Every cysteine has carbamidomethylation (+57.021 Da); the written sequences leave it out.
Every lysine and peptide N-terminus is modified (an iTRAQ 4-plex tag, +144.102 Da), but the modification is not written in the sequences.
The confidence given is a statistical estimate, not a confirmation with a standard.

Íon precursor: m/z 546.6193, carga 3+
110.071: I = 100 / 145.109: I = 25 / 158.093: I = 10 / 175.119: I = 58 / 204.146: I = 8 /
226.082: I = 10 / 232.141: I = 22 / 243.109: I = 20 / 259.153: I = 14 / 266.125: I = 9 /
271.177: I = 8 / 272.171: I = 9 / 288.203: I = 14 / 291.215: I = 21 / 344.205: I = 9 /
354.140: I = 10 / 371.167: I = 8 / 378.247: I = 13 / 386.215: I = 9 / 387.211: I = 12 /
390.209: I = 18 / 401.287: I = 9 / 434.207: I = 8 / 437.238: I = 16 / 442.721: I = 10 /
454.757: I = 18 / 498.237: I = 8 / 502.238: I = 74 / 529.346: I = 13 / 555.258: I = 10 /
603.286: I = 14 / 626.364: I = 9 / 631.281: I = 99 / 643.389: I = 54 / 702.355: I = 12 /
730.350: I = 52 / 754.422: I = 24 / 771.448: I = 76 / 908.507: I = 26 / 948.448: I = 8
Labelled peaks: y1 +R = 175.119, y2 +L = 288.203, y3 +I = 401.287, y4 +Q = 529.346, y5 +N = 643.389, y6 +Q = 771.448, y7 +H = 908.507, y7^2 = 454.757, b1 +N = 259.153, b2 +Q = 387.211, b3 +D = 502.238, b4 +E = 631.281, b5 +V = 730.350, b6^2 +H = 434.207, b7^2 +Q = 498.237, b8^2 +N = 555.258, y1-NH3 = 158.093, y2-NH3 = 271.177, y5-NH3 = 626.364, y6-NH3 = 754.422, a4 = 603.286, a5 = 702.355, int. QN = 243.109, int. HQ = 266.125, int. QNQ = 371.167, immonium H = 110.071, cleaved tag = 145.109
Proposed peptide: NQDEVHQNQILR
Conf.: 0.99
Modifications: only the fixed ones | Calculated monoisotopic mass: 1636.8403 Da | Bond coverage: 11 of 11 | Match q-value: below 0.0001 | Protein match: Cilia- and flagella-associated protein 144 (Cfap144, Q5NC57) | Order taken from the database: none

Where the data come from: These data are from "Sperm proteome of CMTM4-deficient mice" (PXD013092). The specimen is from Mus musculus. Sample conditions: material: sperm; itraq mix: Cmtm4 knockout and wild type. The digesting enzyme was trypsin. Data were collected on Q Exactive.